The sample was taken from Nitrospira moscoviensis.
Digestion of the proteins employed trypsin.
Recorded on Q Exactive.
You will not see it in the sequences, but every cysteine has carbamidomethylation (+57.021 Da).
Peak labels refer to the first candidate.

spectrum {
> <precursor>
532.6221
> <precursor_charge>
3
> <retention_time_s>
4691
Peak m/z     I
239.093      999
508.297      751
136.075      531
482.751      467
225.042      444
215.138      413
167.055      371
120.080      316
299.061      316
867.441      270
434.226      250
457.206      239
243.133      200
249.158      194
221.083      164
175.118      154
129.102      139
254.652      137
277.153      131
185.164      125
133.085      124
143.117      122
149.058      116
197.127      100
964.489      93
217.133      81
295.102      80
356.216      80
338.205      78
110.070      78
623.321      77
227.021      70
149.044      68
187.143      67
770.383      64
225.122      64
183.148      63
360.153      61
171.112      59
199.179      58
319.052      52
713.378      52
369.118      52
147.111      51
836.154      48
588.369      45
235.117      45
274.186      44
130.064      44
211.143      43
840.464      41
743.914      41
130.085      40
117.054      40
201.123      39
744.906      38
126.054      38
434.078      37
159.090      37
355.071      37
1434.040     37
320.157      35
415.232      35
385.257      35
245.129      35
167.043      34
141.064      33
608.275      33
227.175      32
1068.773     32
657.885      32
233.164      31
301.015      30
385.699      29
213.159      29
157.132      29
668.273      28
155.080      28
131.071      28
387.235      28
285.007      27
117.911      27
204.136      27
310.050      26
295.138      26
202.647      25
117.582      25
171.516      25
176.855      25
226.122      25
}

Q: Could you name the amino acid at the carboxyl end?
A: R (arginine).

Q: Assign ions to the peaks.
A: y1 +R = 175.12; y2 +V = 274.19; y4 +PH = 508.30; y4 2+ = 254.65; y5 +D = 623.32; y6 +F = 770.38; y6 2+ = 385.70; y7 +P = 867.44; y7 2+ = 434.23; y8 +P = 964.49; y8 2+ = 482.75; b2 +EL = 243.13; b3 +L = 356.22; b2-H2O = 225.12; b3-H2O = 338.21; a2 = 215.14; internal LP-CO = 183.15; internal LL-CO = 199.18; internal LP = 211.14; internal PF-CO = 217.13; internal LL = 227.18; internal PH = 235.12; internal PF = 245.13; internal LY-CO = 249.16; internal LY = 277.15; internal PFD = 360.15; internal PPFD = 457.21; imm(H) = 110.07; imm(F) = 120.08; imm(Y) = 136.08

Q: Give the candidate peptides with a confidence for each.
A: ELLYLPPFDPHVR, probability 0.99

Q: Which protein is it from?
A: Putative Tn7-like transposition protein C (NITMOv2_4278, A0A0K2GI82), residues 51 to 63.

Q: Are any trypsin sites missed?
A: None.